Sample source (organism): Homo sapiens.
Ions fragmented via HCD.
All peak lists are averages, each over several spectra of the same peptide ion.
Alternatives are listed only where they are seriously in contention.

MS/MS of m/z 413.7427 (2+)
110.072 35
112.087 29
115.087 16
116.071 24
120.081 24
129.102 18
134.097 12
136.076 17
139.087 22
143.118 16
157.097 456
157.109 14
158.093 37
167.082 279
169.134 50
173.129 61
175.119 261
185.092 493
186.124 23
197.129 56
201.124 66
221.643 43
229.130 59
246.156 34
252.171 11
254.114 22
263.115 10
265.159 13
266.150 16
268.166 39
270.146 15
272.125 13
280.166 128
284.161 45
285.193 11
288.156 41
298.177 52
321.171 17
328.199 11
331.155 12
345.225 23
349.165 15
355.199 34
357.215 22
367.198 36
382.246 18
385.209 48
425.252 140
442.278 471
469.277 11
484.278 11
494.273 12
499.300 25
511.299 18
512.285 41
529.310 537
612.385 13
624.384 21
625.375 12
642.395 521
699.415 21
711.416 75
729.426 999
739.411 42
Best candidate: PSLSPVAR
Confidence: 99%
Modified residues: none; Share of listed intensity explained: 92%; Backbone bonds with an ion: 7 of 7
Annotation: y1 +R at 175.12, y2 +A at 246.16, y3 +V at 345.23, y4 +P at 442.28, y4²⁺ at 221.64, y5 +S at 529.31, y5²⁺ at 265.16, y6 +L at 642.40, y7 +S at 729.43, b2 +PS at 185.09, b3 +L at 298.18, b4 +S at 385.21, y1-H2O at 157.11, y1-NH3 at 158.09, y2-NH3 at 229.13, y3-NH3 at 328.20, y4-NH3 at 425.25, y5-H2O at 511.30, y5-NH3 at 512.29, y6-H2O at 624.38, y7-H2O at 711.42, b2-H2O at 167.08, b3-H2O at 280.17, b4-H2O at 367.20, a2 at 157.10, a4 at 357.22, PV-CO internal at 169.13, SL-CO internal at 173.13, PV internal at 197.13, SL internal at 201.12, SPV-H2O internal at 266.15, PVA internal at 268.17, SLS-H2O internal at 270.15, SPV internal at 284.16, SLS internal at 288.16, SPVA internal at 355.20, immonium R-NH3 at 112.09